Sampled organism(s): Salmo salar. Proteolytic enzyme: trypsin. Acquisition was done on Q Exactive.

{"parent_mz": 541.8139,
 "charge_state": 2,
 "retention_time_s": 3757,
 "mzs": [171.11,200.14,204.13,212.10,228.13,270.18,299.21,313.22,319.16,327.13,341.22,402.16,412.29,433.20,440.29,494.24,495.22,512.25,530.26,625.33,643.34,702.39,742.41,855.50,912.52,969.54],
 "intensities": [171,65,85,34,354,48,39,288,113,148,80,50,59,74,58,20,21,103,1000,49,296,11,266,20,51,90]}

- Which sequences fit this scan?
  - LGGIVLPNDGK, 99%

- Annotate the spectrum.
  b2	171.11
a3	200.14
y2	204.13
int(PN)	212.10
b3	228.13
int(GIV)	270.18
a4	313.22
y3	319.16
int(PND)	327.13
b4	341.22
a5	412.29
y4	433.20
b5	440.29
y5-H2O	512.25
y5	530.26
y6-H2O	625.33
y6	643.34
y7	742.41
y8	855.50
y9	912.52
y10	969.54

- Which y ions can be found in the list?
  y2, y3, y4, y5, y6, y7, y8, y9 and y10.

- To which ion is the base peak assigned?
  m/z 530.26 corresponds to y5, i.e. the last 5 residues (PNDGK), charge 1+.

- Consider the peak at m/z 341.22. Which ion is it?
  m/z 341.22 = b4; the first 4 residues (LGGI), charge 1+.